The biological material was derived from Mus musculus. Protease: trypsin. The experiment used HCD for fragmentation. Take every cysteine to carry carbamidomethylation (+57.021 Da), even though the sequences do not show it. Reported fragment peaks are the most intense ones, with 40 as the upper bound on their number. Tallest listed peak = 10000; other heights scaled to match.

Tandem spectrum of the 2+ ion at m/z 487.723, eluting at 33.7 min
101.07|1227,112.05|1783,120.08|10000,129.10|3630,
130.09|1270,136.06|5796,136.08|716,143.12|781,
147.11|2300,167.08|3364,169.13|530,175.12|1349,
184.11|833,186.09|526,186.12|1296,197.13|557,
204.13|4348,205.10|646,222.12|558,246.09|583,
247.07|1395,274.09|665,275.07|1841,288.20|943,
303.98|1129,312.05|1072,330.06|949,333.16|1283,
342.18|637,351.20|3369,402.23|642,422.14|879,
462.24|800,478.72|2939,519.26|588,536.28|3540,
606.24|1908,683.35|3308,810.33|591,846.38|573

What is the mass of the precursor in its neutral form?
Applying (m/z − 1.00728) × 2 yields 973.431 Da.

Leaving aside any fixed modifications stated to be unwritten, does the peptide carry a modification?
Affirmative: dioxidation on M2.

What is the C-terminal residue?
Lysine (K).

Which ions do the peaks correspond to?
147.11 is y1 +K | 204.13 is y2 +G | 351.20 is y3 +F | 536.28 is y5 +GQ | 683.35 is y6 +F | 342.18 is y6 2+ | 846.38 is y7 +M[+31.9898] | 129.10 is y1-H2O | 130.09 is y1-NH3 | 186.12 is y2-H2O | 462.24 is y4-NH3 | 519.26 is y5-NH3 | 274.09 is b2-H2O | 275.07 is b2-NH3 | 422.14 is b3-NH3 | 606.24 is b5-H2O | 810.33 is b7-H2O | 101.07 is a1 | 478.72 is precursor-H2O 2+ | 186.09 is GQ internal | 205.10 is FG internal | 333.16 is FGQ internal | 120.08 is immonium F

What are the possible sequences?
1. QM[+31.9898]FGQFGK: strong, 90%

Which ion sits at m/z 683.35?
Ion y6 is the peak at m/z 683.35: the last 6 residues (FGQFGK), charge 1+.

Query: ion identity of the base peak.
The peak at m/z 120.08 comes from immonium F, that is, the immonium ion of phenylalanine.

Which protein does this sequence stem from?
RNA binding protein fox-1 homolog 1 (Rbfox1, Q9JJ43), residues 134 to 141 (shared; other genes: 2).

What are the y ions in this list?
y1, y2, y3, y5, y6 and y7.